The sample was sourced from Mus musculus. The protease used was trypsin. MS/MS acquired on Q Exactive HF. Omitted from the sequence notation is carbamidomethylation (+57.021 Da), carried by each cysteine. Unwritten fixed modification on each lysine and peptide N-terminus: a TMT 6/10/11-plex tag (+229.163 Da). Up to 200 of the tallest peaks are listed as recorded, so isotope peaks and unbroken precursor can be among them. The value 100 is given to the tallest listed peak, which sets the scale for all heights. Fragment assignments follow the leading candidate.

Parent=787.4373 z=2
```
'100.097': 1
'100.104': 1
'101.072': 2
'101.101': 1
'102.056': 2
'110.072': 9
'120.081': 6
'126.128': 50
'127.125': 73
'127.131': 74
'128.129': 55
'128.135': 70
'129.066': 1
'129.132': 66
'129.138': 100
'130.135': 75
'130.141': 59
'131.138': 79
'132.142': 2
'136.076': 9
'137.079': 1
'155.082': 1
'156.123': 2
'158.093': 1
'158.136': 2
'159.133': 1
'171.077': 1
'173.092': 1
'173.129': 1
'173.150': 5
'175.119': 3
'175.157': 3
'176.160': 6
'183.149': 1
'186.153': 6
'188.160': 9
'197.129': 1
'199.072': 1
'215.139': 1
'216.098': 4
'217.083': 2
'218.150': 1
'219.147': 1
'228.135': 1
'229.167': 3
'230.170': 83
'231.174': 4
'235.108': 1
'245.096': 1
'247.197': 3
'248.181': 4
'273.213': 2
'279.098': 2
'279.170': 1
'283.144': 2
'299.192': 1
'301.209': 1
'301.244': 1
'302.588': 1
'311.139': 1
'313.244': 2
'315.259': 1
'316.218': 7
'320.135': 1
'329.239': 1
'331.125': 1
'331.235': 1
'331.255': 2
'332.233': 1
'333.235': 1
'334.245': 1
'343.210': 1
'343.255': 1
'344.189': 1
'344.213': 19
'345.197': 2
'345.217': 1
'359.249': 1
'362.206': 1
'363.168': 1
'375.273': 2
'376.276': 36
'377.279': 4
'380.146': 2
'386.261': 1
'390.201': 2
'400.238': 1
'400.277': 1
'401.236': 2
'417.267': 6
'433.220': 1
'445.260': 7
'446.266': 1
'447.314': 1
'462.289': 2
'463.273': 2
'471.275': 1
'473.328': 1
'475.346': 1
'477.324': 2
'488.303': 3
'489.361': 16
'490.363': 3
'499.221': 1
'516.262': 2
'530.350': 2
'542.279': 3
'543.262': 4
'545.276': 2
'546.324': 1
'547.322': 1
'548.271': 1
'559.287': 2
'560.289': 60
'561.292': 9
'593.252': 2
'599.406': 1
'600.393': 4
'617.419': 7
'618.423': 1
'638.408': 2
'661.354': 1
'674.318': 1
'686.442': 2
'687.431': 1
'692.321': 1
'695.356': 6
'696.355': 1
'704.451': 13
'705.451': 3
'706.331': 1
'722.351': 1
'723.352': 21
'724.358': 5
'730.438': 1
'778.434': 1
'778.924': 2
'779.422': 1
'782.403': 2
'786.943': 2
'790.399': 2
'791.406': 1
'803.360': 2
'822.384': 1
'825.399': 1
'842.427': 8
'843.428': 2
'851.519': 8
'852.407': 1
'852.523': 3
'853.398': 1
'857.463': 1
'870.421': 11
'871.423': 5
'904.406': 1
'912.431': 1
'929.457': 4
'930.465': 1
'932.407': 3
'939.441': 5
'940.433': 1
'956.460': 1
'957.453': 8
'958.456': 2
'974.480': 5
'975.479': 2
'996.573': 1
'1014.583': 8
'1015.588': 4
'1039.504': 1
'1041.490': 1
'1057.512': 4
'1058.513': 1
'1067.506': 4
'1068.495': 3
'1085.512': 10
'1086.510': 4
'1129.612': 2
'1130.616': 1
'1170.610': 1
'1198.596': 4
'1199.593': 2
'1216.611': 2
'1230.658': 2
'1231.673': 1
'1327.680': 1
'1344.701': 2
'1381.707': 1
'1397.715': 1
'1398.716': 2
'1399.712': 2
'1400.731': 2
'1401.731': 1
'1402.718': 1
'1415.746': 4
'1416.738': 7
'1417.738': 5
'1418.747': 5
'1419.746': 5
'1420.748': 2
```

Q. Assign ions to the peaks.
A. y1 +K at 376.28, y2 +L at 489.36, y3 +Q at 617.42, y4 +S at 704.45, y5 +F at 851.52, y6 +Y at 1014.58, y7 +D at 1129.61, y8 +T at 1230.66, b1 +N at 344.21, b2 +T at 445.26, b3 +D at 560.29, b4 +Y at 723.35, b5 +F at 870.42, b6 +S at 957.45, b7 +Q at 1085.51, b8 +L at 1198.60, y1-NH3 at 359.25, y3-H2O at 599.41, y3-NH3 at 600.39, y4-H2O at 686.44, y4-NH3 at 687.43, y6-H2O at 996.57, b3-H2O at 542.28, b3-NH3 at 543.26, b4-NH3 at 706.33, b5-H2O at 852.41, b5-NH3 at 853.40, b6-H2O at 939.44, b6-NH3 at 940.43, b7-H2O at 1067.51, b7-NH3 at 1068.50, a1 at 316.22, a2 at 417.27, a4 at 695.36, a5 at 842.43, a6 at 929.46, a7 at 1057.51, precursor-H2O 2+ at 778.43, precursor-NH3 2+ at 778.92, int. TD-H2O at 199.07, int. SQ at 216.10, int. TD at 217.08, int. FS at 235.11, int. DY at 279.10, int. YF-CO at 283.14, int. YF at 311.14, int. FSQ at 363.17, int. TDY at 380.15, immonium Q at 101.07, immonium F at 120.08, immonium Y at 136.08, whole tag at 230.17, reporter ion at 126.13, reporter ion at 127.13, reporter ion at 127.13, reporter ion at 128.13, reporter ion at 128.14, reporter ion at 129.13, reporter ion at 129.14, reporter ion at 130.14, reporter ion at 130.14, reporter ion at 131.14, reporter ion 13C at 132.14, immonium Y 13C at 137.08, whole tag 13C at 231.17, b1 13C at 345.22, y1 13C at 377.28, b2 13C at 446.27, y2 13C at 490.36, b3 13C at 561.29, y3 13C at 618.42, a4 13C at 696.36, y4 13C at 705.45, b4 13C at 724.36, precursor-NH3 2+ 13C at 779.42, a5 13C at 843.43, y5 13C at 852.52, b5 13C at 871.42, a6 13C at 930.47, b6 13C at 958.46, y6 13C at 1015.59, a7 13C at 1058.51, b7 13C at 1086.51, y7 13C at 1130.62, b8 13C at 1199.59

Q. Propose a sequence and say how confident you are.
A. {"NTDYFSQLK": "99%"}

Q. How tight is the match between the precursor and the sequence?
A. m/z (calc) = 787.4350; error = +3.0 ppm.

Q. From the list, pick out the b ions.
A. b1, b2, b3, b4, b5, b6, b7 and b8.